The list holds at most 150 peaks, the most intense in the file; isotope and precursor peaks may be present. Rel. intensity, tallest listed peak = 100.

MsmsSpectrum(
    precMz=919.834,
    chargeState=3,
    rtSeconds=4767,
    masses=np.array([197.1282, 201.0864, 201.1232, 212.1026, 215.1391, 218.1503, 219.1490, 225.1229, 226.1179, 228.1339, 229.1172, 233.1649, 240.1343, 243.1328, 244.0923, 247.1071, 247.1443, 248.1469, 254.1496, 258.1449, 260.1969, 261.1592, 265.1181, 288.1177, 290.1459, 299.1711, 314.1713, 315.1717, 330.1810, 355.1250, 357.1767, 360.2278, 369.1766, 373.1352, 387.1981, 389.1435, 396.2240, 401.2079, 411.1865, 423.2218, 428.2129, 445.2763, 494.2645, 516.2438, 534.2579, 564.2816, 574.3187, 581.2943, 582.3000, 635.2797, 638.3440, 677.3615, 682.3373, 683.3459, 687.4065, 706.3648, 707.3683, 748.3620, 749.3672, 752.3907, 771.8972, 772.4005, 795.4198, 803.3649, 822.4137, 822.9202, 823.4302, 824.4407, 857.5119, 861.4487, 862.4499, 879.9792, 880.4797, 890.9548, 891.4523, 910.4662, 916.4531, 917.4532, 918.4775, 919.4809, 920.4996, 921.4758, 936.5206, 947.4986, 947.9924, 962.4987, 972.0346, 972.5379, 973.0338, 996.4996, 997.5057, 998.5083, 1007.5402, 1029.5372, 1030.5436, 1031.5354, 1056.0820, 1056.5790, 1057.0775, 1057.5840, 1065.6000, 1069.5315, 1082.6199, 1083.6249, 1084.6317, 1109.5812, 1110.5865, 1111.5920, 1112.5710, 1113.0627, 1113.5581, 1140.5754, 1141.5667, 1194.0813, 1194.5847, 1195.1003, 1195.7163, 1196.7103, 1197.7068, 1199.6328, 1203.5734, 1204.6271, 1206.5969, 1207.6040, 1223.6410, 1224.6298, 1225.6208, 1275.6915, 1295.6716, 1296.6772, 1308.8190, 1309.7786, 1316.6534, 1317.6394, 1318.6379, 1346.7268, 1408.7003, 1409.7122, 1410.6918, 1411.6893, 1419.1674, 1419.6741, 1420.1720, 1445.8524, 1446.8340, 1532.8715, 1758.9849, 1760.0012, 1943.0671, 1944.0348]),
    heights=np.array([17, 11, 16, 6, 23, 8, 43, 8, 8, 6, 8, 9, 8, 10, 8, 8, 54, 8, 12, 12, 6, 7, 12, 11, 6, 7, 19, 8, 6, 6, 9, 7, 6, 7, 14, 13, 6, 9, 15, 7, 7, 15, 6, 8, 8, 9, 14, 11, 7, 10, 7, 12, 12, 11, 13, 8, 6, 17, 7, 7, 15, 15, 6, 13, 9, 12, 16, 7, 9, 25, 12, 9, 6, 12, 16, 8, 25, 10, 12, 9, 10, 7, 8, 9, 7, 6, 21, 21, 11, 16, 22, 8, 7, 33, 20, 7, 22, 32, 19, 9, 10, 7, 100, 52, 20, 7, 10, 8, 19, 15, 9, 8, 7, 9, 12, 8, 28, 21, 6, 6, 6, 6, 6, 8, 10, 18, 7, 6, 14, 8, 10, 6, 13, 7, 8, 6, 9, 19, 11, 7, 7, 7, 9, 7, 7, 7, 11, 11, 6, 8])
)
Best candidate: VFISAEPAPSPESHIIPQGILENAIK - secure, 98%
Calculated mass: 2756.4749 Da; Intensity explained: 39%; Observed mass: 2756.480 Da; Residues whose order the peaks leave open: V1-F2, S4-E6, P9-S10, P11-E12, H14-I15, P17-Q18, G19-I20, N23-A24, I25-K26
Peak labels: 260.20 [y2 +IK], 445.28 [y4 +NA], 574.32 [y5 +E], 687.41 [y6 +L], 857.51 [y8 +GI], 1082.62 [y10 +PQ], 1195.72 [y11 +I], 1445.85 [y13 +HI], 1532.87 [y14 +S], 1758.98 [y16 +PE], 879.98 [y16(2+)], 1943.07 [y18 +PS], 972.03 [y18(2+)], 1007.54 [y19(2+) +A], 1056.08 [y20(2+) +P], 1199.63 [y23(2+) +SAE], 247.14 [b2 +VF], 360.23 [b3 +I], 1065.60 [y10-NH3], 1207.60 [b12-H2O], 219.15 [a2], 288.12 [internal-SAE], 299.17 [internal-QGI], 357.18 [internal-LEN], 369.18 [internal-AEPA], 396.22 [internal-IPQG], 411.19 [internal-PSPE], 428.21 [internal-LENA], 564.28 [internal-PESHI], 635.28 [internal-PSPESH], 677.36 [internal-PESHII], 248.15 [b2+i], 880.48 [y16(2+)+i], 972.54 [y18(2+)+i], 973.03 [y18(2+)+2i], 1056.58 [y20(2+)+i], 1057.08 [y20(2+)+2i], 1057.58 [y20(2+)+3i], 1083.62 [y10+i], 1084.63 [y10+2i], 1196.71 [y11+i], 1197.71 [y11+2i], 1760.00 [y16+i]

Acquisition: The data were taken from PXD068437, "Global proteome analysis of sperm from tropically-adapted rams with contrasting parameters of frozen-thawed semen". The origin of the sample is Ovis aries. Sample conditions: strain: hair sheep. Proteins were digested with trypsin. Recorded on Q Exactive Plus.